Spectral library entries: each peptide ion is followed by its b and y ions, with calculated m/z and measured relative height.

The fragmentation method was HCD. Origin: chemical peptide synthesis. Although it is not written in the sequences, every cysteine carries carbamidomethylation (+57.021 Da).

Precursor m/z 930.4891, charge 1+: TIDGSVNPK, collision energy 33
m/z: 147.11 | relInt: 140 | assignment: y1
m/z: 215.14 | relInt: 223 | assignment: b2
m/z: 244.17 | relInt: 873 | assignment: y2
m/z: 330.17 | relInt: 161 | assignment: b3
m/z: 358.21 | relInt: 1000 | assignment: y3
m/z: 387.19 | relInt: 82 | assignment: b4
m/z: 457.28 | relInt: 211 | assignment: y4
m/z: 474.22 | relInt: 199 | assignment: b5
m/z: 544.31 | relInt: 71 | assignment: y5
m/z: 573.29 | relInt: 96 | assignment: b6
m/z: 601.33 | relInt: 603 | assignment: y6
m/z: 687.33 | relInt: 216 | assignment: b7
m/z: 716.36 | relInt: 260 | assignment: y7

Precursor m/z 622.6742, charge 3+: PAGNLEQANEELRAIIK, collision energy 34
m/z: 147.11 | relInt: 1000 | assignment: y1
m/z: 169.10 | relInt: 475 | assignment: b2
m/z: 187.14 | relInt: 153 | assignment: y3^2
m/z: 226.12 | relInt: 200 | assignment: b3
m/z: 260.20 | relInt: 426 | assignment: y2
m/z: 340.16 | relInt: 279 | assignment: b4
m/z: 453.25 | relInt: 159 | assignment: b5
m/z: 582.29 | relInt: 106 | assignment: b6
m/z: 707.39 | relInt: 242 | assignment: y12^2
m/z: 710.35 | relInt: 80 | assignment: b7
m/z: 711.85 | relInt: 127 | assignment: b13^2
m/z: 713.50 | relInt: 142 | assignment: y6
m/z: 747.37 | relInt: 382 | assignment: b14^2
m/z: 763.93 | relInt: 125 | assignment: y13^2
m/z: 803.91 | relInt: 120 | assignment: b15^2
m/z: 820.95 | relInt: 97 | assignment: y14^2
m/z: 842.55 | relInt: 146 | assignment: y7
m/z: 849.46 | relInt: 266 | assignment: y15^2
m/z: 860.45 | relInt: 87 | assignment: b16^2
m/z: 884.98 | relInt: 179 | assignment: y16^2
m/z: 971.59 | relInt: 114 | assignment: y8
m/z: 1085.63 | relInt: 267 | assignment: y9
m/z: 1156.67 | relInt: 238 | assignment: y10
m/z: 1284.73 | relInt: 181 | assignment: y11
m/z: 1413.77 | relInt: 73 | assignment: y12

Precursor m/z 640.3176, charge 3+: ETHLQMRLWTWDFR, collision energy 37
m/z: 175.12 | relInt: 196 | assignment: y1
m/z: 322.19 | relInt: 1000 | assignment: y2
m/z: 368.16 | relInt: 70 | assignment: b3
m/z: 437.21 | relInt: 15 | assignment: y3
m/z: 623.29 | relInt: 65 | assignment: y4
m/z: 655.83 | relInt: 65 | assignment: y9^2
m/z: 719.86 | relInt: 230 | assignment: y10^2
m/z: 724.34 | relInt: 92 | assignment: y5
m/z: 776.40 | relInt: 368 | assignment: y11^2
m/z: 844.93 | relInt: 75 | assignment: y12^2
m/z: 895.45 | relInt: 18 | assignment: y13^2
m/z: 910.42 | relInt: 60 | assignment: y6
m/z: 1023.50 | relInt: 54 | assignment: y7

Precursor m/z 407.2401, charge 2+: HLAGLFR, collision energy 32
m/z: 175.12 | relInt: 206 | assignment: y1
m/z: 251.15 | relInt: 408 | assignment: b2
m/z: 322.19 | relInt: 41 | assignment: y2
m/z: 379.21 | relInt: 19 | assignment: b4
m/z: 435.27 | relInt: 11 | assignment: y3
m/z: 492.29 | relInt: 167 | assignment: y4
m/z: 563.33 | relInt: 1000 | assignment: y5
m/z: 639.36 | relInt: 5 | assignment: b6
m/z: 676.41 | relInt: 573 | assignment: y6

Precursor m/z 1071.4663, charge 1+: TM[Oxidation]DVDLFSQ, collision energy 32
m/z: 147.08 | relInt: 92 | assignment: y1
m/z: 234.11 | relInt: 230 | assignment: y2
m/z: 249.09 | relInt: 466 | assignment: b2
m/z: 364.12 | relInt: 1000 | assignment: b3
m/z: 381.18 | relInt: 78 | assignment: y3
m/z: 463.19 | relInt: 267 | assignment: b4
m/z: 494.26 | relInt: 26 | assignment: y4
m/z: 578.21 | relInt: 566 | assignment: b5
m/z: 609.29 | relInt: 172 | assignment: y5
m/z: 691.30 | relInt: 158 | assignment: b6
m/z: 838.37 | relInt: 33 | assignment: b7

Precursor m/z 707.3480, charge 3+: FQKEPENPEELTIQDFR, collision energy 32
m/z: 175.12 | relInt: 329 | assignment: y1
m/z: 276.13 | relInt: 263 | assignment: b2
m/z: 283.14 | relInt: 43 | assignment: y4^2
m/z: 322.19 | relInt: 875 | assignment: y2
m/z: 404.23 | relInt: 63 | assignment: b3
m/z: 437.21 | relInt: 256 | assignment: b7^2
m/z: 437.21 | relInt: 256 | assignment: y3
m/z: 485.74 | relInt: 69 | assignment: b8^2
m/z: 533.27 | relInt: 450 | assignment: b4
m/z: 550.26 | relInt: 93 | assignment: b9^2
m/z: 565.27 | relInt: 473 | assignment: y4
m/z: 614.78 | relInt: 90 | assignment: b10^2
m/z: 624.32 | relInt: 139 | assignment: y10^2
m/z: 630.32 | relInt: 39 | assignment: b5
m/z: 678.36 | relInt: 438 | assignment: y5
m/z: 759.37 | relInt: 93 | assignment: b6
m/z: 779.40 | relInt: 1000 | assignment: y6
m/z: 794.39 | relInt: 60 | assignment: y13^2
m/z: 873.41 | relInt: 294 | assignment: b7
m/z: 892.49 | relInt: 431 | assignment: y7
m/z: 922.95 | relInt: 40 | assignment: y15^2
m/z: 1021.53 | relInt: 553 | assignment: y8
m/z: 1099.51 | relInt: 32 | assignment: b9
m/z: 1150.57 | relInt: 151 | assignment: y9
m/z: 1228.55 | relInt: 49 | assignment: b10
m/z: 1247.63 | relInt: 153 | assignment: y10